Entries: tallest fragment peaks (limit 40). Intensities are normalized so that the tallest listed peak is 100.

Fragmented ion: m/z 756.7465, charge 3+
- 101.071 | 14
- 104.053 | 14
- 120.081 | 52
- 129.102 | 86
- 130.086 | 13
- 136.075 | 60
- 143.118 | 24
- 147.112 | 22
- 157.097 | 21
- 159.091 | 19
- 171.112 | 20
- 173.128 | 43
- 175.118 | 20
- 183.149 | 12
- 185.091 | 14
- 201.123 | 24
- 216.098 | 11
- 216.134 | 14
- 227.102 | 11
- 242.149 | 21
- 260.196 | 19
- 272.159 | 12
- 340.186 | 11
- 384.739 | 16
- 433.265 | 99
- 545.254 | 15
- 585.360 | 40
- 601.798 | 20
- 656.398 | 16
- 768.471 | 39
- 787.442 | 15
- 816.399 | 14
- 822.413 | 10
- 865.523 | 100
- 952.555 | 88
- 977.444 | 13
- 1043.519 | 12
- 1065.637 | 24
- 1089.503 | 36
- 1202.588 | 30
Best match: KALEESESSQLISPPLAQAIR via the M+1 peak
Conf.: highly likely
Modifications: none; Bond coverage: 6 of 20; Source protein: Lamina-associated polypeptide 2, isoform alpha (TMPO, P42166); Taxon: Homo sapiens; Measured neutral mass: 2267.218 Da (M+1 peak)
Interpreted peaks:
- 101.071 | 14 "immonium Q"
- 104.053 | 14 "none"
- 120.081 | 52 "none"
- 129.102 | 86 "none"
- 130.086 | 13 "none"
- 136.075 | 60 "none"
- 143.118 | 24 "none"
- 147.112 | 22 "none"
- 157.097 | 21 "int. SP-CO"
- 159.091 | 19 "none"
- 171.112 | 20 "none"
- 173.128 | 43 "int. IS-CO"
- 175.118 | 20 "y_1+"
- 183.149 | 12 "none"
- 185.091 | 14 "int. SP"
- 201.123 | 24 "int. IS"
- 216.098 | 11 "int. SQ"
- 216.134 | 14 "none"
- 227.102 | 11 "none"
- 242.149 | 21 "int. QL"
- 260.196 | 19 "none"
- 272.159 | 12 "none"
- 340.186 | 11 "none"
- 384.739 | 16 "y_7++"
- 433.265 | 99 "y_8++"
- 545.254 | 15 "b_10++"
- 585.360 | 40 "none"
- 601.798 | 20 "b_11++"
- 656.398 | 16 "none"
- 768.471 | 39 "y_7+"
- 787.442 | 15 "none"
- 816.399 | 14 "none"
- 822.413 | 10 "none"
- 865.523 | 100 "y_8+"
- 952.555 | 88 "y_9+"
- 977.444 | 13 "none"
- 1043.519 | 12 "none"
- 1065.637 | 24 "y_10+"
- 1089.503 | 36 "b_10+"
- 1202.588 | 30 "b_11+"

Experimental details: This one is from Homo sapiens. Experimental condition: method: strong cation exchange fractionation; extract: strong cation exchange peptide fraction; fraction: SCX fraction 5. Digestion enzyme: trypsin. Fragmentation by HCD.